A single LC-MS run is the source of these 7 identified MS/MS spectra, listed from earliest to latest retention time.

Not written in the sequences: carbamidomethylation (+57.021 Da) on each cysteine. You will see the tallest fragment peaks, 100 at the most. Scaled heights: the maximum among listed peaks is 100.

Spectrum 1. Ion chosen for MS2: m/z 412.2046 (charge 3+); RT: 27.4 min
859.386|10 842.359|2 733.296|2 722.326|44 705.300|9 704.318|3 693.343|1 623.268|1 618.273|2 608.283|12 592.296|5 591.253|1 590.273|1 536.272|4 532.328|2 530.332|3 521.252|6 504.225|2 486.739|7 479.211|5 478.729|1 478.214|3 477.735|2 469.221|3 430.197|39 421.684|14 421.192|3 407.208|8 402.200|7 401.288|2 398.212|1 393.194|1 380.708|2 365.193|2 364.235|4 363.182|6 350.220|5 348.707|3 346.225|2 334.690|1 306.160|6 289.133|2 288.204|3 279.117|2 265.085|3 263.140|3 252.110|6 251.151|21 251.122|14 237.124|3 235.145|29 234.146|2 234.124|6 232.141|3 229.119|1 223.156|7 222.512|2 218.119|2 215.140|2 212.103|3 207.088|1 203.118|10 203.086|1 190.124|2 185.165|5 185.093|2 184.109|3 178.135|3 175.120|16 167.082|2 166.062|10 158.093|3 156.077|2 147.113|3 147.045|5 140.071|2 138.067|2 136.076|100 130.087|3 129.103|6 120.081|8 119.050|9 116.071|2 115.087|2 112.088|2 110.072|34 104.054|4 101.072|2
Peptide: YVLHNSNTMR, probability 99%
Assigned peaks: 104.054: M immonium | 110.072: H immonium | 112.088: R-NH3 immonium | 136.076: Y immonium | 158.093: y(1)-NH3 | 175.120: y(1) | 223.156: internal LH-CO | 235.145: a(2) | 251.151: internal LH | 252.110: internal HN | 263.140: b(2) | 289.133: y(2)-NH3 | 306.160: y(2) | 350.220: internal VLH | 365.193: internal LHN | 407.208: y(3) | 421.192: y(7)-H2O(2+) | 421.684: y(7)-NH3(2+) | 430.197: y(7)(2+) | 477.735: y(8)-H2O(2+) | 486.739: y(8)(2+) | 504.225: y(4)-NH3 | 521.252: y(4) | 536.272: y(9)(2+) | 590.273: y(5)-H2O | 591.253: y(5)-NH3 | 608.283: y(5) | 704.318: y(6)-H2O | 705.300: y(6)-NH3 | 722.326: y(6) | 842.359: y(7)-NH3 | 859.386: y(7)

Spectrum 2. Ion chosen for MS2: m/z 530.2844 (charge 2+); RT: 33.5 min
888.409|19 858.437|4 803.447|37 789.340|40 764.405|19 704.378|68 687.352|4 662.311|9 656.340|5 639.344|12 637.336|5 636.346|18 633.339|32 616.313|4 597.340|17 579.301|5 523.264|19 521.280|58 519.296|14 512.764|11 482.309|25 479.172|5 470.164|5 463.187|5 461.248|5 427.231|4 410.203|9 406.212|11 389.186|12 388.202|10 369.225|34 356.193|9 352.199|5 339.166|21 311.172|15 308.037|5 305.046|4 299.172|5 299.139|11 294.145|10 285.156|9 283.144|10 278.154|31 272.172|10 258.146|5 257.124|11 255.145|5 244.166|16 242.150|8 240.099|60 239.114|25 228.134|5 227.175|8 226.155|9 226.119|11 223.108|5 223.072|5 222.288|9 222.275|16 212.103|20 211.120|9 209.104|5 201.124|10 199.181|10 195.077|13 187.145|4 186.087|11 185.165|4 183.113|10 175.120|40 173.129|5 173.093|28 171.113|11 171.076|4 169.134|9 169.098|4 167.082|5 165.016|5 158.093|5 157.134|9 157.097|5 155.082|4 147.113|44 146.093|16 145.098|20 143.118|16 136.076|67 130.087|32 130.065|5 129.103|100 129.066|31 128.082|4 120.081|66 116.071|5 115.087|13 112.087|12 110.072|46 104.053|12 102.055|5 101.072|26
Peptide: QQVANLQMK, probability 99%
Assigned peaks: 101.072: a(1) | 104.053: M immonium | 129.103: y(1)-H2O | 130.087: y(1)-NH3 | 147.113: y(1) | 239.114: b(2)-H2O | 240.099: b(2)-NH3 | 257.124: b(2) | 278.154: y(2) | 285.156: internal VAN | 299.172: internal QVA | 339.166: b(3)-NH3 | 356.193: b(3) | 388.202: y(3)-H2O | 389.186: y(3)-NH3 | 406.212: y(3) | 410.203: b(4)-NH3 | 427.231: b(4) | 519.296: y(4) | 521.280: parent-H2O(2+) | 523.264: b(5)-H2O | 616.313: y(5)-NH3 | 633.339: y(5) | 636.346: b(6)-H2O | 637.336: b(6)-NH3 | 687.352: y(6)-NH3 | 704.378: y(6) | 764.405: b(7)-H2O | 803.447: y(7)

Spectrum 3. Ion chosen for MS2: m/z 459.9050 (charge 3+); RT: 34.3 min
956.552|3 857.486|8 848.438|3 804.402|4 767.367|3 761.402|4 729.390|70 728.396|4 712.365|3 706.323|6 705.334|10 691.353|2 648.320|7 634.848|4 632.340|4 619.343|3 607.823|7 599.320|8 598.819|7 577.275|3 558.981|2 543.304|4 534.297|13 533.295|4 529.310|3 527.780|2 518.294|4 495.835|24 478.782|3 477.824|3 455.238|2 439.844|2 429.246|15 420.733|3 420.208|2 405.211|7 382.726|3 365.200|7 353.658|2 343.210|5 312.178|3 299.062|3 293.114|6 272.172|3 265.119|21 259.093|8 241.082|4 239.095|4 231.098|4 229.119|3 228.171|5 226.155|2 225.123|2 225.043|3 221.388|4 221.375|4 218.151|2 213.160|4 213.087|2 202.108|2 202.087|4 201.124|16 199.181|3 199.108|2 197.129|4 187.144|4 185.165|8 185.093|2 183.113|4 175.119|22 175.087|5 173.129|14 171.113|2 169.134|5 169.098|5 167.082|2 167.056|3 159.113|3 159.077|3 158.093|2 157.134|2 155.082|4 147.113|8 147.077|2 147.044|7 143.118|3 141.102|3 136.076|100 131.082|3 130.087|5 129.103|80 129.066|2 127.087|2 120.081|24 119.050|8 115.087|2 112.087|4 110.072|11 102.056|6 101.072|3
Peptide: YEEVKPNLTER, probability 99%
Assigned peaks: 102.056: E immonium | 112.087: R-NH3 immonium | 136.076: Y immonium | 158.093: y(1)-NH3 | 175.119: y(1) | 201.124: internal EV-CO | 213.087: internal TE-H2O | 226.155: internal KP | 228.171: internal VK | 229.119: internal EV | 231.098: internal TE | 241.082: internal EE-H2O | 259.093: internal EE | 265.119: a(2) | 293.114: b(2) | 365.200: y(6)(2+) | 405.211: y(3) | 420.733: y(7)-NH3(2+) | 429.246: y(7)(2+) | 478.782: y(8)(2+) | 518.294: y(4) | 534.297: y(9)-H2O(2+) | 543.304: y(9)(2+) | 598.819: y(10)-H2O(2+) | 599.320: y(10)-H2O(2+) 13C | 607.823: y(10)(2+) | 632.340: y(5) | 712.365: y(6)-NH3 | 729.390: y(6) | 857.486: y(7) | 956.552: y(8)

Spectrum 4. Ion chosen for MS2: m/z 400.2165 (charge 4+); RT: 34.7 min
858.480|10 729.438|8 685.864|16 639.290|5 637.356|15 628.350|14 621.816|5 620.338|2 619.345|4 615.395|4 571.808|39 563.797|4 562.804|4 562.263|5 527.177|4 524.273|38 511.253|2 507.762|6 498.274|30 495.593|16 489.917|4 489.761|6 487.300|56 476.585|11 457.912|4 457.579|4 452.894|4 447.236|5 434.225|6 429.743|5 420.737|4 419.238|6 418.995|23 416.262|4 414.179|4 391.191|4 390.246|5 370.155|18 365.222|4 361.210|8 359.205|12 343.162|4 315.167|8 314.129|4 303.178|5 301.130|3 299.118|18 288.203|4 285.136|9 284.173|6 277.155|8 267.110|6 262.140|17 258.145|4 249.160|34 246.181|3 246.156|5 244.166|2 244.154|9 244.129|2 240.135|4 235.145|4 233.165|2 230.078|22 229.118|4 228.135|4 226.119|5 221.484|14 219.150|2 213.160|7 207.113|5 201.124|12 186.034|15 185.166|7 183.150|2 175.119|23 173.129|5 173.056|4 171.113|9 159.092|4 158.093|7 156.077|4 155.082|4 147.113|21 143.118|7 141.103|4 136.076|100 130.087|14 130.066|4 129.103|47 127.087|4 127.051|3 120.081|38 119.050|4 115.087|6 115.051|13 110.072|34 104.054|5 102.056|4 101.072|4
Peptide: LGGDLFHENKPSRK, probability 99%
Assigned peaks: 102.056: E immonium | 110.072: H immonium | 120.081: F immonium | 129.103: y(1)-H2O | 130.087: y(1)-NH3 | 143.118: a(2) | 147.113: y(1) | 171.113: b(2) | 228.135: b(3) | 230.078: internal GGD | 235.145: y(4)-H2O(2+) | 244.154: y(4)(2+) | 315.167: a(4) | 343.162: b(4) | 365.222: y(6)(2+) | 390.246: y(3) | 414.179: internal FHE | 419.238: y(10)(3+) | 420.737: y(7)-H2O(2+) | 429.743: y(7)(2+) | 457.579: y(11)(3+) | 457.912: y(11)(3+) 13C | 476.585: y(12)(3+) | 487.300: y(4) | 489.761: y(8)-NH3(2+) | 495.593: y(13)(3+) | 498.274: y(8)(2+) | 562.804: y(9)-H2O(2+) | 571.808: y(9)(2+) | 615.395: y(5) | 619.345: y(10)-H2O(2+) | 628.350: y(10)(2+) | 685.864: y(11)(2+) | 729.438: y(6) | 858.480: y(7)

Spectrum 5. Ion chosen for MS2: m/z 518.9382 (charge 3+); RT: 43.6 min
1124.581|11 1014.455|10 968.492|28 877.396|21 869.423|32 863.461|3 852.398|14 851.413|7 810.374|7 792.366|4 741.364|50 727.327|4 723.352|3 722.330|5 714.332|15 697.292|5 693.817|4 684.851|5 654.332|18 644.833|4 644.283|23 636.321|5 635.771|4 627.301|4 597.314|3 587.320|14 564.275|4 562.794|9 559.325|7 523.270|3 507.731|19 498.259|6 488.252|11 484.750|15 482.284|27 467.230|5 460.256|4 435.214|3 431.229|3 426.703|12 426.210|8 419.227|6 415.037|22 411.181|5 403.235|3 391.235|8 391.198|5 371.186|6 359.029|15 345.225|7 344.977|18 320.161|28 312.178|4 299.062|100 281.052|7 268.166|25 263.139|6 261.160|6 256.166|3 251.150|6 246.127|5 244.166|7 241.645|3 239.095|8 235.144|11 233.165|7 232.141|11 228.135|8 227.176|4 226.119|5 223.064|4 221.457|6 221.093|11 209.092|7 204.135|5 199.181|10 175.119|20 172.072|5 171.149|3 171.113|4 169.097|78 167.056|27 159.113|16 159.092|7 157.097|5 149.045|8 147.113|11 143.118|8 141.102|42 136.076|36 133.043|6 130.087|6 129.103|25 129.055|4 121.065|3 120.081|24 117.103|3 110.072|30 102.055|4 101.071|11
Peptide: PAVYGVVQSGDHIGR, probability 99%
Assigned peaks: 101.071: Q immonium | 110.072: H immonium | 129.103: internal GV-CO | 136.076: Y immonium | 141.102: a(2) | 143.118: internal AV-CO | 157.097: internal GV | 169.097: b(2) | 171.113: internal AV | 175.119: y(1) | 221.093: internal YG | 228.135: internal VQ | 232.141: y(2) | 235.144: internal VY-CO | 241.645: y(4)(2+) | 251.150: internal HI | 256.166: internal GVV | 263.139: internal VY | 268.166: b(3) | 320.161: internal VYG | 345.225: y(3) | 371.186: y(7)(2+) | 391.198: internal AVYG | 403.235: a(4) | 419.227: internal VYGV | 426.210: y(8)-H2O(2+) | 426.703: y(8)-NH3(2+) | 431.229: b(4) | 435.214: y(8)(2+) | 460.256: a(5) | 482.284: y(4) | 484.750: y(9)(2+) | 488.252: b(5) | 559.325: a(6) | 562.794: y(11)(2+) | 587.320: b(6) | 597.314: y(5) | 636.321: y(6)-H2O | 654.332: y(6) | 684.851: y(13)-H2O(2+) | 723.352: y(7)-H2O | 741.364: y(7) | 851.413: y(8)-H2O | 852.398: y(8)-NH3 | 869.423: y(8) | 968.492: y(9) | 1124.581: y(11)

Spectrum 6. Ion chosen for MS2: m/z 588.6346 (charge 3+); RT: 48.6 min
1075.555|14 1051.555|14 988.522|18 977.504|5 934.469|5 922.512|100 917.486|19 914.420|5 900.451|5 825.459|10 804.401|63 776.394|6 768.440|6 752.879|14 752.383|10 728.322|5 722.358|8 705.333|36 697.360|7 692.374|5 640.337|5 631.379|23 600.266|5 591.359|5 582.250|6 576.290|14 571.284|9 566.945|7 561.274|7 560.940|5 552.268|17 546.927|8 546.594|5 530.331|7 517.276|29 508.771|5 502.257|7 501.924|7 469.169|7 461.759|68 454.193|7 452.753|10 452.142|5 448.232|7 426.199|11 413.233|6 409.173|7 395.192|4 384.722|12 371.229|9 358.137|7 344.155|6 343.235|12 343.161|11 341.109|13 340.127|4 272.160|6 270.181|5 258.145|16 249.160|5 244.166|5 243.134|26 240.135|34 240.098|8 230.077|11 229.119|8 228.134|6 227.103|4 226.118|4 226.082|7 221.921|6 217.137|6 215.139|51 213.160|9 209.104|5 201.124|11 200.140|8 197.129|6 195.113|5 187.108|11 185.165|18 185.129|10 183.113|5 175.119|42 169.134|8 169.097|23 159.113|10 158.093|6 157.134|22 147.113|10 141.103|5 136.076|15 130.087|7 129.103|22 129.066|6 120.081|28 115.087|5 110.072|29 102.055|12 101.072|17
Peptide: LEQNDLEPGHTELLR, probability 99%
Assigned peaks: 101.072: Q immonium | 102.055: E immonium | 110.072: H immonium | 158.093: y(1)-NH3 | 175.119: y(1) | 215.139: a(2) | 243.134: b(2) | 343.161: internal NDL | 358.137: internal QND | 384.722: y(6)(2+) | 413.233: y(7)(2+) | 452.753: y(8)-H2O(2+) | 461.759: y(8)(2+) | 517.276: y(9)-H2O(2+) | 530.331: y(4) | 582.250: b(5)-H2O | 600.266: b(5) | 631.379: y(5) | 640.337: y(11)(2+) | 697.360: y(12)(2+) | 752.383: y(13)-H2O(2+) | 752.879: y(13)-NH3(2+) | 768.440: y(6) | 825.459: y(7) | 922.512: y(8) | 1051.555: y(9)

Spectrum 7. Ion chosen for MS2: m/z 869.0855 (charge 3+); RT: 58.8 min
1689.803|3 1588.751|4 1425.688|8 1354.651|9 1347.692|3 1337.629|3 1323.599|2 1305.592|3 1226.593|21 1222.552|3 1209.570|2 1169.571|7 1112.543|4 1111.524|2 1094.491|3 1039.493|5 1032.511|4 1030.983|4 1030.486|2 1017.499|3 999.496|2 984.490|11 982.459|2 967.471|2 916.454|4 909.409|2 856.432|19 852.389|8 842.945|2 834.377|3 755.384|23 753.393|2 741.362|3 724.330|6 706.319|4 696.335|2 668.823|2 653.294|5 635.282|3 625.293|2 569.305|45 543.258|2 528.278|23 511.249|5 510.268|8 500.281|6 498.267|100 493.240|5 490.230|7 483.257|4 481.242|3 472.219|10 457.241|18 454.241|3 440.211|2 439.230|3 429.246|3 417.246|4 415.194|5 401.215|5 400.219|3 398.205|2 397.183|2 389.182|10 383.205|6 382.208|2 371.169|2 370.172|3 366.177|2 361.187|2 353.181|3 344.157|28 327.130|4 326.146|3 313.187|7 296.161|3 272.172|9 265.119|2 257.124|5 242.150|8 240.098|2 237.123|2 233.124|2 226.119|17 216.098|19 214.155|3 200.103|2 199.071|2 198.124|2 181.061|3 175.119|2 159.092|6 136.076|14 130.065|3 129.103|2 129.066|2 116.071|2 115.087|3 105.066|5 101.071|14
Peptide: SQQLAPQYTYAQGGQQTWAPERP, probability 99%
Assigned peaks: 101.071: Q immonium | 116.071: y(1) | 136.076: Y immonium | 159.092: W immonium | 198.124: internal PQ-CO | 199.071: b(2)-NH3 | 200.103: internal AQ | 214.155: internal QL-CO | 216.098: b(2) | 226.119: internal PQ | 237.123: internal YT-CO | 242.150: internal QL | 257.124: internal QQ | 265.119: internal YT | 272.172: y(2) | 313.187: internal QLA | 326.146: b(3)-H2O | 327.130: b(3)-NH3 | 344.157: b(3) | 371.169: internal QGGQ | 383.205: y(3)-H2O | 389.182: internal PQY | 401.215: y(3) | 415.194: internal GQQT | 429.246: a(4) | 439.230: b(4)-H2O | 440.211: b(4)-NH3 | 454.241: internal APER | 457.241: b(4) | 481.242: y(4)-NH3 | 490.230: internal PQYT | 498.267: y(4) | 500.281: a(5) | 510.268: b(5)-H2O | 511.249: b(5)-NH3 | 528.278: b(5) | 569.305: y(5) | 653.294: internal PQYTY | 668.823: y(12)-H2O(2+) | 724.330: internal PQYTYA | 753.393: b(7) | 755.384: y(6) | 856.432: y(7) | 916.454: b(8) | 967.471: y(8)-NH3 | 982.459: y(17)-NH3(2+) | 984.490: y(8) | 999.496: b(9)-H2O | 1017.499: b(9) | 1030.486: y(18)-H2O(2+) | 1030.983: y(18)-NH3(2+) | 1039.493: y(18)(2+) | 1112.543: y(9) | 1169.571: y(10) | 1209.570: y(11)-NH3 | 1226.593: y(11) | 1337.629: y(12)-NH3 | 1354.651: y(12) | 1425.688: y(13) | 1588.751: y(14) | 1689.803: y(15)

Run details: The origin of the sample is Homo sapiens. Experimental condition: material: bladder tissue; method: LC-MS/MS, Q Exactive HF. The fragmentation method was HCD.